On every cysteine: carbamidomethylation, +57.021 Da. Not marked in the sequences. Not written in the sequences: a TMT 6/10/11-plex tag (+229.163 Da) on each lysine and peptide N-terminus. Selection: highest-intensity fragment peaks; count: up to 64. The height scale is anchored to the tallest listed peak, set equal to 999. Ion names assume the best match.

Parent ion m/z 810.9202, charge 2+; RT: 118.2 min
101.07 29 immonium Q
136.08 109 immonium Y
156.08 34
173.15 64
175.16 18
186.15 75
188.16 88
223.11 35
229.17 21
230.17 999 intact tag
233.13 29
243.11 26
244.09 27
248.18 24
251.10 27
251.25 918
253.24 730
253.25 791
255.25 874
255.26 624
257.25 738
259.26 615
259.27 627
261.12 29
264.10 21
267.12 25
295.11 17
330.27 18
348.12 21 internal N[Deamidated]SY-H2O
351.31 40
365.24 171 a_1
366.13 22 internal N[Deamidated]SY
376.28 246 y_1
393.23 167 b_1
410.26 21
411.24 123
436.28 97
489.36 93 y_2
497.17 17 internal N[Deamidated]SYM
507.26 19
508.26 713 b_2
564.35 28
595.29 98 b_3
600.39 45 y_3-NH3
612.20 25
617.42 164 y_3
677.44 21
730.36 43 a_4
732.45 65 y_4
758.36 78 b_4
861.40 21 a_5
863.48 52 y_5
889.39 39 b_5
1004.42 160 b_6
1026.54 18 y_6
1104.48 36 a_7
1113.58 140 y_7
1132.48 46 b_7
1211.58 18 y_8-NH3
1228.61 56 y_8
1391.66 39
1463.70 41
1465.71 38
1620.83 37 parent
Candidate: YN[Deamidated]SYMDQLK
Confidence in the match: confident
Monoisotopic mass: 1619.8271 Da | Matched intensity: 35% | Bonds covered: 8 of 8 | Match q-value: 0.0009

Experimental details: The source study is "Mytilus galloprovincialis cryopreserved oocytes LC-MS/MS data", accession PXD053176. The sample was prepared from Mytilus galloprovincialis. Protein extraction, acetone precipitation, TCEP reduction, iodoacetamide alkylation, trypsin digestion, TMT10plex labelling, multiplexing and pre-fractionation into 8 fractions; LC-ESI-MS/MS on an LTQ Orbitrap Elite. Experimental condition: material: oocytes; multiplexed conditions: seawater control, DMSO 1.5 M, ethylene glycol 1.5 M, each cryoprotectant with flash freezing or monitored slow freezing; fraction: 3. The enzyme used for digestion was trypsin. The peptides were measured on LTQ Orbitrap Elite.